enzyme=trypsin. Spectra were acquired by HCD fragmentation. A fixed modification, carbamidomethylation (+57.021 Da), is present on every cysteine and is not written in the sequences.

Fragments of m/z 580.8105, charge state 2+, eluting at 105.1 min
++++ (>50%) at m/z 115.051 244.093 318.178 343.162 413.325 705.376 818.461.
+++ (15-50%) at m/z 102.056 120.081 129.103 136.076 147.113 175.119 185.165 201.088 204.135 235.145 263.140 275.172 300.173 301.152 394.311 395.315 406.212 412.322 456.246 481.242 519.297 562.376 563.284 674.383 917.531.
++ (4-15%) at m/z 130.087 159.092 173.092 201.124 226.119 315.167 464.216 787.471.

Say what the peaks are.
- 147.113: y1+
- 275.172: y3+
- 406.212: y4+
- 519.297: y5+
- 705.376: y6+
- 818.461: y7+
- 917.531: y8+
- 115.051: b1+
- 244.093: b2+
- 343.162: b3+
- 456.246: b4+
- 129.103: y1-H2O+
- 130.087: y1-NH3+
- 201.124: y2-NH3+
- 315.167: a3+
- 300.173: LW internal
- 102.056: Imm-E
- 159.092: Imm-W

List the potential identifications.
[+43.0058]-AEVLWLMGAK (99%)

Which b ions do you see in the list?
b1, b2, b3 and b4.

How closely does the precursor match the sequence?
Calculation gives m/z 580.8103, hence an error of +0.4 ppm.